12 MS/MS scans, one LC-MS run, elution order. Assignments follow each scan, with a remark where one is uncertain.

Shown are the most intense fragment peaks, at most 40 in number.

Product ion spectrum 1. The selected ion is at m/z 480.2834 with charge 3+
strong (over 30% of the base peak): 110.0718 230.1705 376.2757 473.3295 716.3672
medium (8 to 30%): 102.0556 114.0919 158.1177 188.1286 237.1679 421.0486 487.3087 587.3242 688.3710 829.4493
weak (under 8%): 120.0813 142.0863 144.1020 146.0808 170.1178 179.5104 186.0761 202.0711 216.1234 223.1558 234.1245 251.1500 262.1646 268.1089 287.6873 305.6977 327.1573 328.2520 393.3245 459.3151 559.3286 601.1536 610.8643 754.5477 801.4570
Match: [+229.1629]-EK[+100.0160]ELHPK[+229.1629] (0.90)
Assigned peaks: 110.0718 (H immonium), 473.3295 (y2+), 230.1705 (cleaved tag), 716.3672 (b3+), 376.2757 (y1+), 587.3242 (b2+), 102.0556 (E immonium), 688.3710 (a3+), 829.4493 (b4+), 237.1679 (y2++), 801.4570 (a4+), 559.3286 (a2+), 305.6977 (y3++), 251.1500 (internal LH), 223.1558 (internal LH-CO)

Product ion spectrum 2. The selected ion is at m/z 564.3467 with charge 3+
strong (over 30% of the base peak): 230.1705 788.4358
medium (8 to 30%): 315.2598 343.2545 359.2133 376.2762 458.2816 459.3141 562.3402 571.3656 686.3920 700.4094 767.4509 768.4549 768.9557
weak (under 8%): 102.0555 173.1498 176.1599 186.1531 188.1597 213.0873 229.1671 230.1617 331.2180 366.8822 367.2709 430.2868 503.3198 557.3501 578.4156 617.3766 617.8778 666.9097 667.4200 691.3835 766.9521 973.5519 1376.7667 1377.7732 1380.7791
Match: [+229.1629]-EVVEE[+14.0157]EK[+229.1629]K[+229.1629] (0.40) / [+229.1629]-EVVEEE[+14.0157]K[+229.1629]K[+229.1629] (0.40)
The peaks do not settle the modification site.
Assigned peaks, taking the likeliest candidate: 230.1705 (cleaved tag), 376.2762 (y1+), 458.2816 (b2+), 359.2133 (b1+), 686.3920 (b4+), 102.0555 (E immonium), 557.3501 (b3+), 331.2180 (a1+), 503.3198 (y4++), 367.2709 (y2++), 430.2868 (a2+), 666.9097 (y7++), 617.8778 (y6++ 13C), 617.3766 (y6++)

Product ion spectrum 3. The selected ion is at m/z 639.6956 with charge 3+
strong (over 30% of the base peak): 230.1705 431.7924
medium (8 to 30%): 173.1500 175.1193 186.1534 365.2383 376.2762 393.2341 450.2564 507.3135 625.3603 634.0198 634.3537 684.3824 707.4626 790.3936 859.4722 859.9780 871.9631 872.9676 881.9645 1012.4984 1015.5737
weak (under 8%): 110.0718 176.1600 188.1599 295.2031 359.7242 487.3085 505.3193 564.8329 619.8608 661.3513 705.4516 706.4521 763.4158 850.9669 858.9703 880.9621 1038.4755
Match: [+229.1629]-YREN[+0.9840]FDK[+229.1629]EK[+229.1629] (0.85)
Assigned peaks: 230.1705 (cleaved tag), 431.7924 (y3++), 376.2762 (y1+), 634.3537 (p-NH3+++ 13C), 393.2341 (b1+), 365.2383 (a1+), 634.0198 (p-NH3+++), 487.3085 (y2-H2O+), 1038.4755 (b6-NH3+), 661.3513 (b3-NH3+), 505.3193 (y2+)

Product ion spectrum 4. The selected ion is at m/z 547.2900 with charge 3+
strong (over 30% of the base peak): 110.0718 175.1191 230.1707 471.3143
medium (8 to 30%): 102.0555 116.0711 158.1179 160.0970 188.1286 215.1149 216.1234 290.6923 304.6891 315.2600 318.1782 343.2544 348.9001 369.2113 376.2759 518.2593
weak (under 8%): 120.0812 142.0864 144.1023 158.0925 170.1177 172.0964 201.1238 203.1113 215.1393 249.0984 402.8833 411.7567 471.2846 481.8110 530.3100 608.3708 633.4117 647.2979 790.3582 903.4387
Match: [+229.1629]-IQHELE[+14.0157]EAEE[+14.0157]R (0.45) / [+229.1629]-LQHELE[+14.0157]EAEE[+14.0157]R (0.40)
Mass alone cannot separate the I and L versions.
Assigned peaks, taking the likeliest candidate: 110.0718 (H immonium), 471.3143 (b2+), 230.1707 (cleaved tag), 175.1191 (y1+), 369.2113 (b4++), 343.2544 (b1+), 304.6891 (b3++), 318.1782 (y2+), 102.0555 (E immonium), 518.2593 (y4+), 315.2600 (a1+), 158.0925 (y1-NH3+), 608.3708 (b3+), 647.2979 (y5+), 903.4387 (y7+), 790.3582 (y6+)

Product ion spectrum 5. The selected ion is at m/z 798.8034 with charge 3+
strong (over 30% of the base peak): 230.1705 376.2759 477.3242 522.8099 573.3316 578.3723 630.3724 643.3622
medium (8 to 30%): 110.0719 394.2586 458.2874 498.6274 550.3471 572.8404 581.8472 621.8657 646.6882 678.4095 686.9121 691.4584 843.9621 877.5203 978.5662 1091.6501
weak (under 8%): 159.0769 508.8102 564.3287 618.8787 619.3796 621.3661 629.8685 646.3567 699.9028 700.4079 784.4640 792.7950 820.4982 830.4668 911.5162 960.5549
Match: [+229.1629]-AK[+229.1629]EQETRITGEITTK[+229.1629] as its M+2 isotope (0.80) / [+229.1629]-AK[+229.1629]EQ[+0.9840]ETRITGEITTK[+229.1629] as its M+1 isotope (0.10)
A deamidated peptide is hard to tell from a heavier isotope of the unmodified one.
Assigned peaks, taking the likeliest candidate: 230.1705 (cleaved tag), 578.3723 (y3+), 376.2759 (y1+), 573.3316 (b6++), 477.3242 (y2+), 522.8099 (b5++), 877.5203 (y6+), 691.4584 (y4+), 978.5662 (y7+), 458.2874 (b4++), 394.2586 (b3++), 1091.6501 (y8+), 820.4982 (y5+), 159.0769 (internal TG), 960.5549 (y7-H2O+), 564.3287 (b6-H2O++)

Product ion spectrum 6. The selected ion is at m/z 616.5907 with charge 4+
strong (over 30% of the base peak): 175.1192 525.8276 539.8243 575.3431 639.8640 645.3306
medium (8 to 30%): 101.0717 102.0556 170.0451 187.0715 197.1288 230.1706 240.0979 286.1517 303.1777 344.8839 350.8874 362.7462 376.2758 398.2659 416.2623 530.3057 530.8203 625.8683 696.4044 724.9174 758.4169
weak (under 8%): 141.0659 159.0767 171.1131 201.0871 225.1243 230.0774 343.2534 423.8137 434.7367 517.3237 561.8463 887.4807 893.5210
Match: [+229.1629]-K[+229.1629]HAD[-18.0106]SVAELGEQIDNLQR (0.65) / [+229.1629]-K[+229.1629]HADS[-18.0106]VAELGEQIDNLQR (0.25)
The peaks do not settle the modification site.
Assigned peaks, taking the likeliest candidate: 639.8640 (b8++), 539.8243 (b6++), 575.3431 (b7++), 645.3306 (y5+), 175.1192 (y1+), 230.1706 (cleaved tag), 530.3057 (y4+), 187.0715 (internal GE), 102.0556 (E immonium), 724.9174 (b10++), 758.4169 (y6+), 303.1777 (y2+), 101.0717 (Q immonium), 696.4044 (b9++), 286.1517 (y2-NH3+), 530.8203 (b6-H2O++), 362.7462 (b2++), 398.2659 (b3++), 416.2623 (y3+), 230.0774 (internal DN), 159.0767 (internal GE-CO), 201.0871 (internal AE), 434.7367 (y7-H2O++), 171.1131 (internal VA)

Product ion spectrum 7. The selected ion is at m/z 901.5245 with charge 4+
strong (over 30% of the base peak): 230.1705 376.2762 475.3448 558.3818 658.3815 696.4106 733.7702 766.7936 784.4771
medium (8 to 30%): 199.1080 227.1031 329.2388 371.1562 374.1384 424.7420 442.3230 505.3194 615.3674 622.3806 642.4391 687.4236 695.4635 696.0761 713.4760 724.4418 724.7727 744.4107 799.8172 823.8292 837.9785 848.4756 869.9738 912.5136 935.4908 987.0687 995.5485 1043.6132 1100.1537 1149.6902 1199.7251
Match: [+229.1629]-TANLDK[+229.1629]EVNK[+229.1629]GDILVVATGQPEM[+15.9949]VK[+229.1629] as its M+1 isotope (0.90)
Assigned peaks: 658.3815 (b12+++), 376.2762 (y1+), 784.4771 (y5-CH4SO+), 230.1705 (cleaved tag), 733.7702 (b14+++), 766.7936 (b15+++), 696.4106 (b13+++ 13C), 475.3448 (y2+), 558.3818 (y3-CH4SO+), 987.0687 (b12++), 424.7420 (y5++), 744.4107 (b5+), 696.0761 (b13+++), 799.8172 (b16+++), 848.4756 (y5+), 622.3806 (y3+), 227.1031 (internal PE), 199.1080 (internal PE-CO), 1100.1537 (b14++), 687.4236 (y4-CH4SO+), 374.1384 (internal PEM[+15.9949]), 1149.6902 (b15++), 1043.6132 (b13++)

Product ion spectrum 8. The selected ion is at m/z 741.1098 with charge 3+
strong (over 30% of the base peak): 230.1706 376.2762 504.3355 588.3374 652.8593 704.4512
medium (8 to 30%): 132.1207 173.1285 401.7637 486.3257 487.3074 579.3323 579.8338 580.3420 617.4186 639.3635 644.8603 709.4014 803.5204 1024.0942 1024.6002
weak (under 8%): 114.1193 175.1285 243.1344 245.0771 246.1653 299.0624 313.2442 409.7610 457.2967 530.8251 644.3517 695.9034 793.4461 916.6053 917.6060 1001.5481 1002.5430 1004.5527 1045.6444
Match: [+229.1629]-NK[+229.1629]NM[+15.9949]GREVLNLTK[+229.1629] as its M+1 isotope (0.40)
Assigned peaks: 230.1706 (cleaved tag), 704.4512 (y4+), 376.2762 (y1+), 652.8593 (b7++), 588.3374 (b6++), 579.8338 (b6-NH3++), 579.3323 (b6-H2O++), 1045.6444 (y7+), 917.6060 (y6+ 13C), 1002.5430 (b5-NH3+), 916.6053 (y6+), 644.3517 (b7-NH3++), 1001.5481 (b5-H2O+)

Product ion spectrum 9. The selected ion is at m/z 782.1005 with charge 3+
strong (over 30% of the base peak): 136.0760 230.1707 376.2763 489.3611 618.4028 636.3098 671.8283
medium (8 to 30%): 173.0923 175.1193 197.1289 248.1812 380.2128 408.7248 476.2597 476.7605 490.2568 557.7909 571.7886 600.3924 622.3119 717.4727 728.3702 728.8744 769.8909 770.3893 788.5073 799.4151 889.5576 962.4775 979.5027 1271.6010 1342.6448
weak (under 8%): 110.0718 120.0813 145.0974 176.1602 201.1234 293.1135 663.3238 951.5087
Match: [+229.1629]-RTEE[+14.0157]GYYEAITAVELK[+229.1629] (0.40) / [+229.1629]-RTE[+14.0157]EGYYEAITAVELK[+229.1629] (0.40)
The peaks do not settle the modification site.
Assigned peaks, taking the likeliest candidate: 636.3098 (b8++), 376.2763 (y1+), 230.1707 (cleaved tag), 671.8283 (b9++), 489.3611 (y2+), 136.0760 (Y immonium), 618.4028 (y3+), 571.7886 (b7++), 717.4727 (y4+), 770.3893 (b11-H2O++ 13C), 889.5576 (y6+), 769.8909 (b11-H2O++), 490.2568 (b6++), 600.3924 (y3-H2O+), 788.5073 (y5+), 173.0923 (internal TA), 1342.6448 (b9+), 962.4775 (b6-NH3+), 728.8744 (b10++ 13C), 979.5027 (b6+), 380.2128 (b4++), 728.3702 (b10++), 408.7248 (b5++), 1271.6010 (b8+), 799.4151 (b5-NH3+), 145.0974 (internal TA-CO), 951.5087 (a6+), 293.1135 (internal YE)

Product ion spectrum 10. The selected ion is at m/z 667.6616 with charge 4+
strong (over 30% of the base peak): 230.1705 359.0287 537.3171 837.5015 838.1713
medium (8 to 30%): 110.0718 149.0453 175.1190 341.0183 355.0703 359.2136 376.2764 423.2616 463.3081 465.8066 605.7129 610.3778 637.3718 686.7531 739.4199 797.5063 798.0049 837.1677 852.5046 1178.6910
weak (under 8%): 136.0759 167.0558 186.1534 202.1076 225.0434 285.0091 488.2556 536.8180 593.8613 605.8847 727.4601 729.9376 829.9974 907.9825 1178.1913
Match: [+229.1629]-EEK[+229.1629]IDLSAIK[+229.1629]IEFSK[+229.1629] as its M+1 isotope (0.99)
Assigned peaks: 230.1705 (cleaved tag), 537.3171 (b5++), 610.3778 (y3+), 798.0049 (y10++ 13C), 852.5046 (y5+), 739.4199 (y4+), 376.2764 (y1+), 797.5063 (y10++), 463.3081 (y2+), 423.2616 (b3++), 637.3718 (b7++), 605.7129 (b10+++), 359.2136 (b1+), 488.2556 (b2+), 593.8613 (b6++)

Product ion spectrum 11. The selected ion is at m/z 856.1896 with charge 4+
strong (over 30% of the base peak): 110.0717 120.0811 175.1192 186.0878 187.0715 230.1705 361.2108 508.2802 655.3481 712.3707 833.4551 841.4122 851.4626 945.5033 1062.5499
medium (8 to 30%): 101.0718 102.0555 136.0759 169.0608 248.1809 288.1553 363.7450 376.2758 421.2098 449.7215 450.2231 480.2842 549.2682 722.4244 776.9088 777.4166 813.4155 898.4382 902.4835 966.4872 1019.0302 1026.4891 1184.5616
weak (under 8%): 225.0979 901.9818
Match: [+229.1629]-MFFGEGQASLSFSHLNK[+229.1629]DDEGLYTLR as its M+1 isotope (0.99)
Assigned peaks: 655.3481 (b3+), 841.4122 (b5+), 508.2802 (b2+), 712.3707 (b4+), 230.1705 (cleaved tag), 120.0811 (F immonium), 851.4626 (y7+), 187.0715 (internal GE), 110.0717 (H immonium), 186.0878 (internal GQ), 361.2108 (b1+), 175.1192 (y1+), 945.5033 (y14++), 833.4551 (y12++), 1062.5499 (y16++), 966.4872 (y8+), 898.4382 (b6+), 722.4244 (y6+), 1026.4891 (b7+), 777.4166 (y11++ 13C), 1019.0302 (y15++), 902.4835 (y13++ 13C), 813.4155 (a5+), 480.2842 (a2+), 169.0608 (internal GE-H2O), 776.9088 (y11++), 136.0759 (Y immonium), 1184.5616 (b9+), 101.0718 (Q immonium), 102.0555 (E immonium), 288.1553 (internal SLS), 225.0979 (internal SH), 901.9818 (y13++)

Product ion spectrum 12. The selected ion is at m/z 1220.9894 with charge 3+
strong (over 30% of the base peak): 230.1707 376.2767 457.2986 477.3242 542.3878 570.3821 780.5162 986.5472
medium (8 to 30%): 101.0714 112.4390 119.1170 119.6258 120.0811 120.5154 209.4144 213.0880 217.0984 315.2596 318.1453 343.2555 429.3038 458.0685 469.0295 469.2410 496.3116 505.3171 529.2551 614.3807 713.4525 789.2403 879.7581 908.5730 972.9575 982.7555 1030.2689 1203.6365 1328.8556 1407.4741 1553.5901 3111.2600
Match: [+229.1629]-INLPIQTFSALN[+0.9840]FRETSPEQRGSEVHTK[+229.1629] as its M+2 isotope (0.45) / [+229.1629]-INLPIQTFSALNFRETSPEQRGSEVHTK[+229.1629] as its M+3 isotope (0.25) / [+229.1629]-INLPIQTFSALNFRETSPEQ[+0.9840]RGSEVHTK[+229.1629] as its M+2 isotope (0.20)
A deamidated peptide is hard to tell from a heavier isotope of the unmodified one.
Assigned peaks, taking the likeliest candidate: 457.2986 (b2+), 230.1707 (cleaved tag), 376.2767 (y1+), 986.5472 (y7+), 570.3821 (b3+), 542.3878 (a3+), 780.5162 (b5+), 477.3242 (y2+), 614.3807 (y3+), 908.5730 (b6+), 120.0811 (F immonium), 343.2555 (b1+), 315.2596 (a1+), 101.0714 (Q immonium), 713.4525 (y4+), 429.3038 (a2+)

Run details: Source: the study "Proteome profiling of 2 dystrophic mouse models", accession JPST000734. The origin of the sample is Mus musculus. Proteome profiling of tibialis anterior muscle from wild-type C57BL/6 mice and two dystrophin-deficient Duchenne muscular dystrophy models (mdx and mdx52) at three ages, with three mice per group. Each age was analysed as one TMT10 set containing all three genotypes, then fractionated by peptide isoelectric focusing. Sample conditions: strain: C57BL/6 background; material: tibialis anterior muscle; health: mixed: healthy and Duchenne muscular dystrophy models; time: 80 weeks of age; multiplexed genotypes: wild type, mdx, mdx52 (3 mice each); fraction: IEF fraction 69. The proteins had been digested by trypsin. Run on Q Exactive, fragmented with HCD.